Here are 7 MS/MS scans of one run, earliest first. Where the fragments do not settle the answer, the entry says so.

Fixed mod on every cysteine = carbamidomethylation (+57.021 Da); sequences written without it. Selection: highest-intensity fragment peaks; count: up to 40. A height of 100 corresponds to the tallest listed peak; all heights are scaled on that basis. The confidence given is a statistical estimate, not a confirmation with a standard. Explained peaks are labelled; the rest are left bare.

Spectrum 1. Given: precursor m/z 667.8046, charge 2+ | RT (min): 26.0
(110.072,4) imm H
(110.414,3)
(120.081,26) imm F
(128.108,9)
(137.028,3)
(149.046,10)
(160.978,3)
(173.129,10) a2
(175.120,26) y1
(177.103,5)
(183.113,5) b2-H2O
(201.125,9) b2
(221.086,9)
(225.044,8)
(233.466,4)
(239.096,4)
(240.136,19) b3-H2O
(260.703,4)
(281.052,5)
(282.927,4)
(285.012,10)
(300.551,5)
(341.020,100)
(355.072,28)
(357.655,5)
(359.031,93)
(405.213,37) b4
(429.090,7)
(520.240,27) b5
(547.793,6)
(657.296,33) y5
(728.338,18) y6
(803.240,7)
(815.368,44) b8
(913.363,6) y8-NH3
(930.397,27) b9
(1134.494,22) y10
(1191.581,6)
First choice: VTGFDSAHDTER (99%)
Monoisotopic mass: 1333.5899 Da
Precursor error: +3.6 ppm
Residues whose order the peaks leave open: V1-T2, G3-F4, T10-E11

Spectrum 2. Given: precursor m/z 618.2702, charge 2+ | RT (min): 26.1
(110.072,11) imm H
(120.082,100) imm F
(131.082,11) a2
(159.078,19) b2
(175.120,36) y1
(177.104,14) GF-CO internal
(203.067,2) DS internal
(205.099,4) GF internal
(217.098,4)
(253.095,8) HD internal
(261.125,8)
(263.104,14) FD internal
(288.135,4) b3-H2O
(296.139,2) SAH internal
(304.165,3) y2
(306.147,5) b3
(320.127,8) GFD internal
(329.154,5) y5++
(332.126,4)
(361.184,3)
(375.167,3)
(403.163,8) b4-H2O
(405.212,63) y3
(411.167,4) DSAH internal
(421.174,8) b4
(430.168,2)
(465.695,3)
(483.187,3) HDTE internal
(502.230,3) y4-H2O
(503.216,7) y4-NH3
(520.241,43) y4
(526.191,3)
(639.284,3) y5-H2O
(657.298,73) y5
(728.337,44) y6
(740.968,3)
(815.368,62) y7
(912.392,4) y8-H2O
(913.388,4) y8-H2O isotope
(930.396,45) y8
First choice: TGFDSAHDTER (99%)
Monoisotopic mass: 1234.5214 Da
Precursor error: +3.6 ppm
Residues whose order the peaks leave open: T1-G2

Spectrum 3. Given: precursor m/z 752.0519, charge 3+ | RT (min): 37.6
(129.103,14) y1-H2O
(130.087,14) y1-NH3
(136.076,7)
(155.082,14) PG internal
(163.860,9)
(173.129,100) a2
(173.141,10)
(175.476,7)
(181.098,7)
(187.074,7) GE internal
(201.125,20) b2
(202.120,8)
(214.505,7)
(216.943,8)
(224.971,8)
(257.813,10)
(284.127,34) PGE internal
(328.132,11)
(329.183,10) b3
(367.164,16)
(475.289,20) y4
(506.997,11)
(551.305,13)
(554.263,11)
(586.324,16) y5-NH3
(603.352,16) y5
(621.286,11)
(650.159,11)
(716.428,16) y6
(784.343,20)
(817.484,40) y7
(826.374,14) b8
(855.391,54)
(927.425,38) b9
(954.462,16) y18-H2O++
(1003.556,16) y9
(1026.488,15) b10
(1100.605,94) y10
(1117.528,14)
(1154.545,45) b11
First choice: SLQTSDHGTVQPGETIQSQIK (99%)
Monoisotopic mass: 2253.1237 Da
Precursor error: +4.5 ppm
Residues whose order the peaks leave open: S1-L2, T4-G8, G13-E14, S18-K21

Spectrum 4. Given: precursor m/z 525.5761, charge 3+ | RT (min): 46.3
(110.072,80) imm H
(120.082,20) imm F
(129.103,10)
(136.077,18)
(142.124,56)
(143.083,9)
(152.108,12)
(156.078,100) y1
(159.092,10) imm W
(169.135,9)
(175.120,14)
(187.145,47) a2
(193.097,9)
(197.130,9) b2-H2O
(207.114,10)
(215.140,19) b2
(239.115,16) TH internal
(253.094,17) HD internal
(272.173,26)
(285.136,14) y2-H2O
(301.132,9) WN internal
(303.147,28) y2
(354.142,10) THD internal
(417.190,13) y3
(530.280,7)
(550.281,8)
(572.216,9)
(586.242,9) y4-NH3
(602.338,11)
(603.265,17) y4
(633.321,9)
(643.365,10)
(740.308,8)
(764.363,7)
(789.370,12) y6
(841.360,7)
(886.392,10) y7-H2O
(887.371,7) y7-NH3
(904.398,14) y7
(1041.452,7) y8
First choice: ITSMTHDSVWNFH (99%)
Monoisotopic mass: 1573.6984 Da
Precursor error: +5.1 ppm
Residues whose order the peaks leave open: I1-T2, S3-T5, S8-V9

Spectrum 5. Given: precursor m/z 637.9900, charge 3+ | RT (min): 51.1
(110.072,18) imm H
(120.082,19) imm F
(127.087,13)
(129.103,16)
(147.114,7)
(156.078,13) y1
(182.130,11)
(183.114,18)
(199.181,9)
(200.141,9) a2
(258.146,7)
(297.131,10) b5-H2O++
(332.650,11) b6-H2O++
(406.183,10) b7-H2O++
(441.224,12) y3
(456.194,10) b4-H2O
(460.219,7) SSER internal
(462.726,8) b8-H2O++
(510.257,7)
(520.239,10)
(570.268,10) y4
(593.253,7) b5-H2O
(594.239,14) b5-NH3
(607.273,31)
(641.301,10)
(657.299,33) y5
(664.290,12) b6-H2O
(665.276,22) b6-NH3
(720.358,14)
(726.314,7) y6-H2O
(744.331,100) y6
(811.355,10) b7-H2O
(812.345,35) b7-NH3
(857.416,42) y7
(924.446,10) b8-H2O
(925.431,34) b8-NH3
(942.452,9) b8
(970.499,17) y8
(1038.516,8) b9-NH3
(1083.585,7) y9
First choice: QVMDHAFLLLSSEREH (99%)
Monoisotopic mass: 1910.9309 Da
Precursor error: +9.0 ppm
Residues whose order the peaks leave open: Q1-F7, R14-E15

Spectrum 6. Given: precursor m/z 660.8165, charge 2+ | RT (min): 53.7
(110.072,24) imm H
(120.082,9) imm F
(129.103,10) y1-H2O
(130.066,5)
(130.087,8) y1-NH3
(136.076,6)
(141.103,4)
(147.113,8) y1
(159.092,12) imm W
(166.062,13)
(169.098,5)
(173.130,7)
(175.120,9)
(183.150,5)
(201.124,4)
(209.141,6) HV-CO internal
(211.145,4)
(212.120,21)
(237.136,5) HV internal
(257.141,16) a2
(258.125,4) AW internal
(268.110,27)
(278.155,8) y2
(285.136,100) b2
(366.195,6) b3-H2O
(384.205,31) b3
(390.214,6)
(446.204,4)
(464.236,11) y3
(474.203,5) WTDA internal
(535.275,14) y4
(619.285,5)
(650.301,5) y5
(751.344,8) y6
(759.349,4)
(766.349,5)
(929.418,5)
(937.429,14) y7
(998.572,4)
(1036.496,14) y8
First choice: FHVWTDAWMK (99%)
Monoisotopic mass: 1319.6121 Da
Precursor error: +4.8 ppm
Residues whose order the peaks leave open: F1-H2

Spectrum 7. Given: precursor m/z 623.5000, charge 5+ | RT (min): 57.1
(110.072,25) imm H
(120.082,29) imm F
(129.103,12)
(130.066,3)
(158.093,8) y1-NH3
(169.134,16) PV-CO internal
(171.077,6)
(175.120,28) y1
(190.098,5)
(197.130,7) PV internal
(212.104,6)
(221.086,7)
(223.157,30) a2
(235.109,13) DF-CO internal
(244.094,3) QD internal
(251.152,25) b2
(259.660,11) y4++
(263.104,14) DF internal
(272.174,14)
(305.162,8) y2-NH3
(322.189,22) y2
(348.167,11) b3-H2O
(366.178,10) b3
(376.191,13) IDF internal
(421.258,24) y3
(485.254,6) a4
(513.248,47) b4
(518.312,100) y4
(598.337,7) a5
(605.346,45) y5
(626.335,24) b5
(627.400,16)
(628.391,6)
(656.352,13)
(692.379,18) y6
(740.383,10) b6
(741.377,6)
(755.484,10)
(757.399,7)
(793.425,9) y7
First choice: HIDFLNQDN[+0.9840]AVSHHTWEFQTSSPVFR (30%) or HIDFLNQDNAVSHHTWEFQ[+0.9840]TSSPVFR (20%) or HIDFLNQ[+0.9840]DNAVSHHTWEFQTSSPVFR (20%) or HIDFLNQDNAVSHHTWEFQTSSPVFR isolated at M+1 (10%) or another sequence or form (20%)

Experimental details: The specimen is from Homo sapiens. Fragmentation mode: HCD.